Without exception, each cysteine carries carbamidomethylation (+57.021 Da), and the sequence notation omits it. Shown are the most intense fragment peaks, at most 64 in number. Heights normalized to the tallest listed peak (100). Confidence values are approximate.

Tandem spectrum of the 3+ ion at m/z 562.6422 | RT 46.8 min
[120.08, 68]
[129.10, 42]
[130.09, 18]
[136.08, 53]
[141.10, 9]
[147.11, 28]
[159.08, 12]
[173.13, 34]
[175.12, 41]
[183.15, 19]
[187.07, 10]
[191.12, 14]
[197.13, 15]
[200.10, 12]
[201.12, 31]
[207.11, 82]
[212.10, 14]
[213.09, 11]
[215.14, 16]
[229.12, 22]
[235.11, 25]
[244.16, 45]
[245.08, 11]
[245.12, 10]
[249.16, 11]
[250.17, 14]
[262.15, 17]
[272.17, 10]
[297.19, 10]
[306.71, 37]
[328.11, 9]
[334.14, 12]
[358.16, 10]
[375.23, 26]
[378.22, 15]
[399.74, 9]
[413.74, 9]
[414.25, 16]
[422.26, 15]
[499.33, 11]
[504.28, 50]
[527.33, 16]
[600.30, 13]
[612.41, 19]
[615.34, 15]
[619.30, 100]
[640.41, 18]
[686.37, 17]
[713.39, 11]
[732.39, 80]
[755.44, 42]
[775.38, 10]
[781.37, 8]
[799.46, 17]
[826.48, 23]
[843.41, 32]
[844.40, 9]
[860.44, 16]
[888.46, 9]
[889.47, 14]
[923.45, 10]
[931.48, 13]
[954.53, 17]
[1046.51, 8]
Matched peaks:
y1	175.12
y2-17	245.12
y2	262.15
LDE internal	358.16
y3	375.23
b6^2+	378.22
b7^2+	413.74
b3	414.25
a4	499.33
y4	504.28
b4	527.33
y5	619.30
b5	640.41
y6	732.39
b6	755.44
b7	826.48
y7-17	843.41
y7	860.44
y8	931.48
b8	954.53
y9	1046.51
Hits:
  RKEILDAQLDELSR [high, 99%]
Monoisotopic mass: 1684.9108 Da
Precursor mass error: -3.6 ppm
Share of listed intensity explained: 40%
Backbone bonds with an ion: 11 of 13
Organism: Mus musculus
Measured neutral mass: 1684.905 Da
Residues whose order the peaks leave open: R1-E3

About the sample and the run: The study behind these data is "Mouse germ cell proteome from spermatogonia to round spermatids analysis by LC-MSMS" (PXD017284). This sample is of Mus musculus origin. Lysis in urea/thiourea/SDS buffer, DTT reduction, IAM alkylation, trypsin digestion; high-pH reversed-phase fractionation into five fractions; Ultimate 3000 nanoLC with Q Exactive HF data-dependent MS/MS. The sample: material: male germ cells; time: round spermatids; fraction: fraction 1. Enzyme used for proteolysis: trypsin. Peptides were fragmented with HCD and the spectra were recorded on Q Exactive HF.